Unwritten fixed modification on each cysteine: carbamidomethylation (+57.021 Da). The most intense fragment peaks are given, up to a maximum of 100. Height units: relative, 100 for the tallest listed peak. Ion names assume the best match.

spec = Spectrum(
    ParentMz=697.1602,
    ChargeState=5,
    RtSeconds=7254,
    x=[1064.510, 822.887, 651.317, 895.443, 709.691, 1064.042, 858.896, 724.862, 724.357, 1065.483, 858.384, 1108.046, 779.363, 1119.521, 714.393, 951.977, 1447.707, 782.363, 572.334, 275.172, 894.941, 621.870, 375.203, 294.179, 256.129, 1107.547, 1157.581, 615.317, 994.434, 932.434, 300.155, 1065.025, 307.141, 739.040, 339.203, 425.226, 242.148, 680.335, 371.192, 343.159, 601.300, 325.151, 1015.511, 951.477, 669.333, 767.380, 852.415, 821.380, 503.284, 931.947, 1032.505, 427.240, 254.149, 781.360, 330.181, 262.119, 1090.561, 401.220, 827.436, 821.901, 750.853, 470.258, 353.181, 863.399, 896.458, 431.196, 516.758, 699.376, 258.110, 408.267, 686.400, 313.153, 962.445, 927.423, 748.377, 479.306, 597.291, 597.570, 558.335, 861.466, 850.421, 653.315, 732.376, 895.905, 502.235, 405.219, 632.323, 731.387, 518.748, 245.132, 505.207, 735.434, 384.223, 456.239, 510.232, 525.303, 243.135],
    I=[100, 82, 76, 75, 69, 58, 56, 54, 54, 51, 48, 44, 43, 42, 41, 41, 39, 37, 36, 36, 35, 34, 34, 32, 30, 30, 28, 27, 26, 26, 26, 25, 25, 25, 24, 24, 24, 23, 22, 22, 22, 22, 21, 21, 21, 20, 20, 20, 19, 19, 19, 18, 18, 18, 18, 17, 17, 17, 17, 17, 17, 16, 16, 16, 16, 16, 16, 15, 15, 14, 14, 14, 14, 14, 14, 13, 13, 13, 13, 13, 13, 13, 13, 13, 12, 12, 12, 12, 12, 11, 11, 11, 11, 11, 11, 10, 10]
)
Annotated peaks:
- 1064.510: y10
- 895.443: y17++ isotope
- 709.691: y20+++
- 1064.042: y20++
- 724.862: y14++ isotope
- 724.357: y14++
- 1108.046: y21++ isotope
- 714.393: b7
- 951.977: y18++ isotope
- 1447.707: y14
- 275.172: y3
- 894.941: y17++
- 256.129: internal PAS
- 1107.547: y21++
- 615.317: b6
- 300.155: internal EGL
- 339.203: internal PQI
- 371.192: internal EGLA
- 1015.511: y19++
- 951.477: y18++
- 852.415: y8
- 503.284: y5
- 781.360: y7
- 431.196: b4
- 258.110: internal EGA
- 313.153: internal SPQ
- 245.132: b2
- 384.223: internal PGTK
- 243.135: y5-H2O++
Proposed sequence: IMEGLAVPASSIVSPQIFGHPGTKPDAYDVEGAK (90%)
Chemical formula: C156H245N39O49S
Monoisotopic mass: 3480.7599 Da
Precursor error: +1.4 ppm
Intensity explained: 39%
Cleavages seen: 15 of 33
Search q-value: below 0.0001
Source protein: Extracellular solute-binding, family 5 ABC-type transporter protein (Rmet_2496, Q1LKF3)
Species: Cupriavidus metallidurans
Stretches of unproven order: I1-M2, E3-G4, L5-A6, P8-V13, F18-H20, P21-K24, P25-D26, Y28-D29, V30-E31, G32-K34

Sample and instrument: The sample comes from Cupriavidus metallidurans CH34. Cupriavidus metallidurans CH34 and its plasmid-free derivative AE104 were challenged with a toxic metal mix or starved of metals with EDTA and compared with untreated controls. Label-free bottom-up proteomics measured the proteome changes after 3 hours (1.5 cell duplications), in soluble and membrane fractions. Sample conditions: medium: Tris-buffered mineral salt medium with sodium gluconate. Proteolysis: trypsin. Measured on Orbitrap Exploris 480 (HCD).